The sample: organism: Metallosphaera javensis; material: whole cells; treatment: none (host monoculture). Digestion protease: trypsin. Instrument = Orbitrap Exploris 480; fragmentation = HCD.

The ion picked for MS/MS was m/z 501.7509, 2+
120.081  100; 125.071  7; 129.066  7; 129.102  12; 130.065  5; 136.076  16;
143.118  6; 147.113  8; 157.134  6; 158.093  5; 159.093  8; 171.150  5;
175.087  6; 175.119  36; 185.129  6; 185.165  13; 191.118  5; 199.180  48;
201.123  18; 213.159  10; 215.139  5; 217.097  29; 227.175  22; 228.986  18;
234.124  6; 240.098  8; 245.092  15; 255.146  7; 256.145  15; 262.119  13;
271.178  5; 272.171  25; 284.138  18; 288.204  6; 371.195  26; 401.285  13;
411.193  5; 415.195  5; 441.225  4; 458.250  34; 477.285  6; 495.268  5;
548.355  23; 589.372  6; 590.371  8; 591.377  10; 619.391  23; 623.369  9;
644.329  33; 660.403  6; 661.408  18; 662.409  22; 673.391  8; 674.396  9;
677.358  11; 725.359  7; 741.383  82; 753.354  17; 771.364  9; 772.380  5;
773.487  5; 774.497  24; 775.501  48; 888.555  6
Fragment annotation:
y1: 175.119
y2: 272.171
y3: 458.250
y4: 644.329
y5: 741.383
y5^2: 371.195
b2: 262.119
y1-17: 158.093
y2-17: 255.146
y3-17: 441.225
b2-17: 245.092
a2: 234.124
immonium F: 120.081
immonium W: 159.093
Suggested sequence: FNPWWPR (99%)
Modified residues: none | Formula: C51H63N13O9 | Calculated monoisotopic mass: 1001.4872 Da | Matched intensity: 39% | Bonds covered: 5 of 6 | Measured neutral mass: 1001.487 Da | Stretches of unproven order: F1-N2
Likely interfering peptide: EQVREEIAFLIR, 3+, precursor 501.62. Ions: y2 288.204, y3 401.285, y4 548.355, y5 619.391, b6 771.364